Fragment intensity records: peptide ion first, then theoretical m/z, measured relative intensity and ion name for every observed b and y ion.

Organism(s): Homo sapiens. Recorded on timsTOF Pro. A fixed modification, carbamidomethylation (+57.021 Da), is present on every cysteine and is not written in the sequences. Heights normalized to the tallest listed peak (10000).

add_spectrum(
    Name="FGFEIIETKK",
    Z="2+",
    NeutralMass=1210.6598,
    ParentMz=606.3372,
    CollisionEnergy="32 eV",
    moz=[376.26,481.21,505.30,594.29,618.38,707.38,731.47,860.51,937.47,1007.58,1064.60],
    intensity=[3750,7812,6719,8594,6875,10000,4688,5938,3281,1562,1406],
    assignment=["y3","b4","y4","b5","y5","b6","y6","y7","b8","y8","y9"]
)

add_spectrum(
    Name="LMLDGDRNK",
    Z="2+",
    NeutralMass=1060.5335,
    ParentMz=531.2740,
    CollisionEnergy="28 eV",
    moz=[417.26,530.26,532.28,589.31,645.29,704.33,817.42,948.46],
    intensity=[5239,3237,7144,10000,857,7524,8569,2856],
    assignment=["y3","b5","y4","y5","b6","y6","y7","y8"]
)

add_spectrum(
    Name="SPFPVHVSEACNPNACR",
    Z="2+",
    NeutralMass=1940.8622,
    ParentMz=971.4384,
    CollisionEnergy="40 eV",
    moz=[528.28,617.28,665.34,731.33,764.41,891.36,962.39,1091.44,1178.47,1277.54,1325.59,1414.60],
    intensity=[2041,2041,8164,2245,4490,2245,10000,7959,2449,5103,1837,2856],
    assignment=["b5","y5","b6","y6","b7","y7","y8","y9","y10","y11","b12","y12"]
)

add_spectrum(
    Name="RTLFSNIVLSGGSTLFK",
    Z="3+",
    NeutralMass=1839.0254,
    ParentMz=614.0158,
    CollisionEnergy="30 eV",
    moz=[360.20,455.26,508.31,518.31,605.34,623.35,652.37,709.39,719.38,796.42,832.47,909.50,931.54,1008.57,1044.62],
    intensity=[7354,6860,3430,4805,2549,4119,4805,2354,10000,10000,5586,6372,4509,4707,3823],
    assignment=["b6^2","y9^2","y4","b4","b5","b12^2","y6","y7","b6","y8","b7","y9","b8","y10","b9"]
)